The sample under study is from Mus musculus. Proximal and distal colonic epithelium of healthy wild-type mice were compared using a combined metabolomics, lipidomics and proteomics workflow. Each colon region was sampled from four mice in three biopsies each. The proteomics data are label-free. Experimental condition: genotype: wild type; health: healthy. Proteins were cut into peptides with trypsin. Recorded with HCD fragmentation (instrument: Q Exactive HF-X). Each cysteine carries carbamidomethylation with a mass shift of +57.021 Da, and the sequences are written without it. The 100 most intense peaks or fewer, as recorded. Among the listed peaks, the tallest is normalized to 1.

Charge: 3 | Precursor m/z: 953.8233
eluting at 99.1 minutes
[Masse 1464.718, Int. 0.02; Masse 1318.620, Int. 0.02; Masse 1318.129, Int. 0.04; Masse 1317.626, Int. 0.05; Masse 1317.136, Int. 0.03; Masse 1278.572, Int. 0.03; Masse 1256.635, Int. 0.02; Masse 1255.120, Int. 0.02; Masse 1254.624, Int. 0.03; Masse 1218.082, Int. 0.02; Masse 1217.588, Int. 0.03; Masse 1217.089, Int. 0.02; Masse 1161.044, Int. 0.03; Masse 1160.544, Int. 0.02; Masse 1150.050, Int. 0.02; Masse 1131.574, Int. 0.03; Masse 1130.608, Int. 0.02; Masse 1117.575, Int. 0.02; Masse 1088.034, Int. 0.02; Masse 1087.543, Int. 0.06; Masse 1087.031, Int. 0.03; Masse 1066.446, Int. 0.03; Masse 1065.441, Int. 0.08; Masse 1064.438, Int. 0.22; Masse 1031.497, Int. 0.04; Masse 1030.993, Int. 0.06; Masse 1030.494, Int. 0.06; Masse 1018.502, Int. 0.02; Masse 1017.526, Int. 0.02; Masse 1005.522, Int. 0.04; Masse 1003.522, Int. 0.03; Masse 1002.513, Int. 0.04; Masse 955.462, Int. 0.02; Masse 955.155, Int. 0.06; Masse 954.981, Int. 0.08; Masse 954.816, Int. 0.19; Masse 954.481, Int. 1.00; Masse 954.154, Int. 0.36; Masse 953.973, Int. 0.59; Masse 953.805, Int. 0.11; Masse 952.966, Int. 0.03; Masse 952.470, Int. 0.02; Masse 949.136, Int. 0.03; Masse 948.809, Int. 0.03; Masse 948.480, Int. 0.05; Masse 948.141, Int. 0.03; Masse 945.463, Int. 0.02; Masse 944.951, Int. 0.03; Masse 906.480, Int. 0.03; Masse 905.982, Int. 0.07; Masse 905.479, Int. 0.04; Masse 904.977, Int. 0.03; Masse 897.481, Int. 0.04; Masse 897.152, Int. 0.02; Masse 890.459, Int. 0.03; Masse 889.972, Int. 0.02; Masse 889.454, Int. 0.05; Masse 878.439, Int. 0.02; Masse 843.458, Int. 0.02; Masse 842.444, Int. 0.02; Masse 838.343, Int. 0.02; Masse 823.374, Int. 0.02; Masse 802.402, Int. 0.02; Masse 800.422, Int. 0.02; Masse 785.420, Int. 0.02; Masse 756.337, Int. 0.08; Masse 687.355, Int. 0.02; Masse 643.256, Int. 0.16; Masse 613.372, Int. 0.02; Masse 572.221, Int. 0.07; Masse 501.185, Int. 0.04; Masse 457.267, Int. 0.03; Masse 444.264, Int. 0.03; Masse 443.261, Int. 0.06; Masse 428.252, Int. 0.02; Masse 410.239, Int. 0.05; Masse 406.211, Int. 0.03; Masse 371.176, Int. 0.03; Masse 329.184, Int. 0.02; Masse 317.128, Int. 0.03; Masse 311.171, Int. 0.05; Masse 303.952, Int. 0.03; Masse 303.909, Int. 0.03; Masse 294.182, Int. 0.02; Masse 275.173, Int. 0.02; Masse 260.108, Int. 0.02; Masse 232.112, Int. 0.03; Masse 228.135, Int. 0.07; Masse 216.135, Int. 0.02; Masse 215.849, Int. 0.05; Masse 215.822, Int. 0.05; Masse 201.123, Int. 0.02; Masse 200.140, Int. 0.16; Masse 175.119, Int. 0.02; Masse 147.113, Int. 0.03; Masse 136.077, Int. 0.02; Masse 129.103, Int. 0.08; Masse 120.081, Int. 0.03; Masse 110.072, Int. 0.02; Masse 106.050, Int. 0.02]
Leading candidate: KLGCEVLGVSVDSQFTHLAW(diox)INTPR (speculative, 35%)
What each peak is:
y(1) +R	175.119
y(7)	889.454
y(18)++	1030.494
b(6)	687.355
b(7) +L	800.422
prec-NH3+++	948.141
imm. H	110.072
imm. F	120.081
y(7) isotope	890.459
prec-NH3+++ isotope	948.480
prec-NH3+++ 2nd isotope	948.809
prec-NH3+++ 3rd isotope	949.136
y(18)++ isotope	1030.993
y(18)++ 2nd isotope	1031.497